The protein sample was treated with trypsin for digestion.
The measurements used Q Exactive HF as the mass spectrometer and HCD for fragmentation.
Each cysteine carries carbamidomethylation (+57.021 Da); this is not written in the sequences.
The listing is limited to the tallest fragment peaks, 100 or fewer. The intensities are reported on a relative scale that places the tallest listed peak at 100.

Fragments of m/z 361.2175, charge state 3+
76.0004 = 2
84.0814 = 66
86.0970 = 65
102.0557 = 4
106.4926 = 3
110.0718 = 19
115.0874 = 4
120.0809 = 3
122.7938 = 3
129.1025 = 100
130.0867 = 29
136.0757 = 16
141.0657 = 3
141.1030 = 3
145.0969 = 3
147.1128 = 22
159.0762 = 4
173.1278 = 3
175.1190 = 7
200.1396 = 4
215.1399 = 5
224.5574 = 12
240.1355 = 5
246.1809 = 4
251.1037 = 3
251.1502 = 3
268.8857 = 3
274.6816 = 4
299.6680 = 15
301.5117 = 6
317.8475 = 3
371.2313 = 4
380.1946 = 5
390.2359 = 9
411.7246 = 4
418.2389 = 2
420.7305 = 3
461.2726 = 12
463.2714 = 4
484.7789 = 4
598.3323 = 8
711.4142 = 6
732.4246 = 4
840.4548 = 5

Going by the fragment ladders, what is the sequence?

The 3+ precursor ion, m/z 361.2175, has neutral mass 1080.631 Da.

Stepping through the y ions from the C-terminus, beginning from water plus a proton (19.018):
y1 147.1128: +128.0950 = K
y2 246.1809: +99.0681 = V
y4 390.2359: +144.0550 = possibly G + S
y5 461.2726: +71.0367 = A
y6 598.3323: +137.0597 = H
y7 711.4142: +113.0819 = L/I
y8 840.4548: +129.0406 = E
Last y ion to whole peptide (MH+): 241.18 = possibly K + L/I

Reading, N- to C-terminus: (241.18 Da)ELHA(144.0550 Da)VK (unresolved stretches are given as masses). Read L as L or I.

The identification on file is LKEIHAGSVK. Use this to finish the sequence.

Gap 241.18 -> LK (241.179)
Gap 144.0550 -> GS (144.053)
Total: 1080.629 Da calculated, 1080.631 Da from the precursor.

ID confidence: confident
Peak annotations: 147.1128 is y1, 246.1809 is y2, 390.2359 is y4, 461.2726 is y5, 598.3323 is y6, 299.6680 is y6++, 711.4142 is y7, 840.4548 is y8, 420.7305 is y8++, 484.7789 is y9++, 371.2313 is b3, 129.1025 is y1-H2O, 130.0867 is y1-NH3, 411.7246 is y8-H2O++, 251.1502 is internal-IH, 380.1946 is internal-EIH, 84.0814 is imm K-NH3, 86.0970 is imm L/I, 102.0557 is imm E, 110.0718 is imm H